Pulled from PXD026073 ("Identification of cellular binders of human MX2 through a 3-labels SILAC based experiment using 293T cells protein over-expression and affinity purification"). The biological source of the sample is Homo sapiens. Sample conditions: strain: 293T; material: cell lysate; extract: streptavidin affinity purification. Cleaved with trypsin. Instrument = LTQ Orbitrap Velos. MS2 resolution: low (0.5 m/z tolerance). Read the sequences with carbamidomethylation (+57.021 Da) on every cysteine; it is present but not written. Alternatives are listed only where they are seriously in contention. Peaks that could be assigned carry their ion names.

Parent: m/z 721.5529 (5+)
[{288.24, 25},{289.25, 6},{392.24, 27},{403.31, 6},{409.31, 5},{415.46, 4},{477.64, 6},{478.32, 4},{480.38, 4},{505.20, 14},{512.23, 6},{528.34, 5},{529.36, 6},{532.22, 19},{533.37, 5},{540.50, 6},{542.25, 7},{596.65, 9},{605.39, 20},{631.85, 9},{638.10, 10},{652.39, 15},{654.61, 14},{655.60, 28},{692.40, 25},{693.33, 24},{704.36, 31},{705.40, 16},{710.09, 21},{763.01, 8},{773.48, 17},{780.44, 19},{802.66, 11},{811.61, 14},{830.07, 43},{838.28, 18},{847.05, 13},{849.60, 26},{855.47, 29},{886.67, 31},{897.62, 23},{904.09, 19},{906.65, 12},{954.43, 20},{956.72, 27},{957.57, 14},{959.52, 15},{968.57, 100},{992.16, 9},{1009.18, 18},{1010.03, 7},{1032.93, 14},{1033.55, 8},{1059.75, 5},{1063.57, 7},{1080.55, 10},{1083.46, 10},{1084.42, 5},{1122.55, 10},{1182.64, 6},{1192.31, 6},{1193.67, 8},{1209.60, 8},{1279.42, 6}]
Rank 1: no reliable match
Measured neutral mass: 3602.728 Da